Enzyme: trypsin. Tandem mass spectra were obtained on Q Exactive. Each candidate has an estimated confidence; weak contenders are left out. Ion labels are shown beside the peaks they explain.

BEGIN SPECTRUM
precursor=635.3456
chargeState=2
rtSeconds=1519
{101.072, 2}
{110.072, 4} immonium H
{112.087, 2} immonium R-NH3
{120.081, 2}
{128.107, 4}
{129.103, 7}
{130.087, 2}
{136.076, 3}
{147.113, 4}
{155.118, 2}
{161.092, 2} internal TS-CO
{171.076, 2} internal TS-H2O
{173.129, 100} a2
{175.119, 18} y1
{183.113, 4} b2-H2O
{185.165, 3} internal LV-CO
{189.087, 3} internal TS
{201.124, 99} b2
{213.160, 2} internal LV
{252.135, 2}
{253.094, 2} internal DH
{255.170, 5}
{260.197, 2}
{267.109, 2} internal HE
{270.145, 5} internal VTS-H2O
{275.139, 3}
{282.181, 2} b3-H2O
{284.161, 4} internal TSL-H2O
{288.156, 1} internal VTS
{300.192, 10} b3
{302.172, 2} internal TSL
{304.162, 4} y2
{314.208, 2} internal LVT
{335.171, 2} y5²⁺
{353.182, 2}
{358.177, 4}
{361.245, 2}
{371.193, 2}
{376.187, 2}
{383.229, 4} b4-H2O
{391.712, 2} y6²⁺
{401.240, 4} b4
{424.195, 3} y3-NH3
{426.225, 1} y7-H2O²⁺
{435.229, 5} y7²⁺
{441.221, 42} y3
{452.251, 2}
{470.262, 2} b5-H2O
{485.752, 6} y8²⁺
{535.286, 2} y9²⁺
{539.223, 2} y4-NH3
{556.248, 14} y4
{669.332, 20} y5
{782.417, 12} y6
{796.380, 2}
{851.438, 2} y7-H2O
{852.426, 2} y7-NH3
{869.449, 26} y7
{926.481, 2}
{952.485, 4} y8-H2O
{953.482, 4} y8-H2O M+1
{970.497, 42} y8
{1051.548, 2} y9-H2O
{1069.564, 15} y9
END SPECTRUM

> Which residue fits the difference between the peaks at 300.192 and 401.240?
The residue mass of threonine (T) is 101.048, which matches the gap of 101.048.

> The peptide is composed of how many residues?
11 amino acid residues.

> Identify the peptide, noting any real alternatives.
SLVTSLLDHER
Match confidence: 99%

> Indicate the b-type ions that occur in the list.
b2, b3 and b4.

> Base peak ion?
The peak at m/z 173.129 is a2: the first 2 residues (SL), charge 1+, minus CO.

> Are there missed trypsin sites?
None.